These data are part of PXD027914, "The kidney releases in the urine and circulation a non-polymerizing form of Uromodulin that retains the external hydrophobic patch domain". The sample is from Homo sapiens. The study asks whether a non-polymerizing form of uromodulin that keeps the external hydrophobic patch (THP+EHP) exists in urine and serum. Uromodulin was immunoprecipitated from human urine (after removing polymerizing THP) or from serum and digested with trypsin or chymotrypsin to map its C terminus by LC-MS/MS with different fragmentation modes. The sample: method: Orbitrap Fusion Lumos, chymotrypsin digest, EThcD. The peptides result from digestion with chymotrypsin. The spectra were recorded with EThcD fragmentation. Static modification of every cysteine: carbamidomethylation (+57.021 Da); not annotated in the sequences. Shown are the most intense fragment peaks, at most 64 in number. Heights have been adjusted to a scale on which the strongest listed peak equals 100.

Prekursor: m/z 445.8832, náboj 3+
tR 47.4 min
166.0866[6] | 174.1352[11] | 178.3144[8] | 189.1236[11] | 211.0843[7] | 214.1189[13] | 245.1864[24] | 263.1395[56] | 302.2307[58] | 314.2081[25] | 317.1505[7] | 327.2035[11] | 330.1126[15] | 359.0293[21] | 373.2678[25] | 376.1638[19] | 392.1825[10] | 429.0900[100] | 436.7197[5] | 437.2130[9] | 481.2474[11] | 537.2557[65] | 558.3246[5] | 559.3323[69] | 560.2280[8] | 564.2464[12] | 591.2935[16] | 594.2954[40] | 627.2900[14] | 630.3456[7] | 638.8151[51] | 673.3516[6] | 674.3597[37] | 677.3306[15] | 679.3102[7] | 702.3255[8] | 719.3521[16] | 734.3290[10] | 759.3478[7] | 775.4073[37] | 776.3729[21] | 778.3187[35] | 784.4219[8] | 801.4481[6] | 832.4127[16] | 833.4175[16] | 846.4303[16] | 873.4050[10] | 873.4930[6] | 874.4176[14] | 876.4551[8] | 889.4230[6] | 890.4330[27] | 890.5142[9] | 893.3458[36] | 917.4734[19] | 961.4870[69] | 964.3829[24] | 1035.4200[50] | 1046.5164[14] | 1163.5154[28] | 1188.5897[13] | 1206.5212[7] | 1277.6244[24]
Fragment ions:
m/z 559.3323: c5
m/z 961.4870: c8
m/z 537.2557: b9^2+
m/z 302.2307: c2
m/z 263.1395: y2
m/z 1035.4200: z9
m/z 594.2954: c10^2+
m/z 775.4073: c7
m/z 674.3597: c6
m/z 893.3458: z7
m/z 778.3187: z6
m/z 1163.5154: z10
m/z 373.2678: c3
m/z 964.3829: z8
m/z 376.1638: z3
m/z 174.1352: c1
m/z 481.2474: c8^2+
m/z 392.1825: y3
m/z 679.3102: y5
m/z 673.3516: c6-H
m/z 166.0866: y1
m/z 558.3246: c5-H
Sequence: RKAADDTWEPF
Confidence: 0.99
PTMs: none
Matched intensity: 52%
Bond coverage: 10 of 10
Protein: Transthyretin (TTR, P02766)
Position in protein: 54-64
Organism: Homo sapiens
Measured neutral mass: 1334.628 Da